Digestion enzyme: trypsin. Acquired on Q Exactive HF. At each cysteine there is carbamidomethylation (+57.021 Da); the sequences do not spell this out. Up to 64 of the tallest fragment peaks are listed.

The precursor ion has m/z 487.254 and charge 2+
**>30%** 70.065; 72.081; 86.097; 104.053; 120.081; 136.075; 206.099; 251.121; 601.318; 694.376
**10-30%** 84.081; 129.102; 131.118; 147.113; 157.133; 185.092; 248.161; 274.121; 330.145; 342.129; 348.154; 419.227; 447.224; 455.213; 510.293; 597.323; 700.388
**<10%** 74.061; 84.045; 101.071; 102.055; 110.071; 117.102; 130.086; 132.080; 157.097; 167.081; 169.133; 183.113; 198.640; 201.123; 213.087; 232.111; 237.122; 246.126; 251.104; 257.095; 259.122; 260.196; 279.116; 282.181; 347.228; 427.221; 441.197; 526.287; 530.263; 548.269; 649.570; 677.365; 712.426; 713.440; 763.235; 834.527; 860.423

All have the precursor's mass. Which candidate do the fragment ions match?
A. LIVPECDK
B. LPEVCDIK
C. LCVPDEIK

Answer: C
Totals of matched b and y ions: 2 for A, 3 for B and 6 for C.

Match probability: 98%
Marked peaks: imm L/I = 86.097 | y5 = 601.318 | imm P = 70.065 | imm V = 72.081 | int. PDE = 342.129 | b2 = 274.121 | y6 = 700.388 | y1-H2O = 129.102 | imm K-NH3 = 84.081 | y1 = 147.113 | int. PDEI = 455.213 | y1-NH3 = 130.086 | y2 = 260.196 | y7 = 860.423 | a2 = 246.126 | imm E-H2O = 84.045 | int. VPDE = 441.197 | imm E = 102.055